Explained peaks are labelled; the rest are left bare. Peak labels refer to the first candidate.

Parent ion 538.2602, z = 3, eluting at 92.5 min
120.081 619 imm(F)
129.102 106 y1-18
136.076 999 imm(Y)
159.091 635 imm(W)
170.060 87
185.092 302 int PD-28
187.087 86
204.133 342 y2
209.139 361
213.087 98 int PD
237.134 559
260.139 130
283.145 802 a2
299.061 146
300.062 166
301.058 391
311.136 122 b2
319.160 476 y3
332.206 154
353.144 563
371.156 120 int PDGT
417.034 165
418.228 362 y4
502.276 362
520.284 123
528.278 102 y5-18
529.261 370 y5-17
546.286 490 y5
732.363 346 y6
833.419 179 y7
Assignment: YFPDGTVTWQVDGK [99%]
Molecular formula: C75H105N17O23 | Calculated monoisotopic mass: 1611.7569 Da | Error: +1.1 ppm | Explained intensity: 66% | Bond coverage: 7 of 13 | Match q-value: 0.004

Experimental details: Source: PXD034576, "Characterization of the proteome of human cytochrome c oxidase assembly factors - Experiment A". The sample was taken from Homo sapiens. The sample: strain: HEK293T; material: cultured kidney cells. Proteins were cut into peptides with trypsin. Acquisition instrument: LTQ Orbitrap.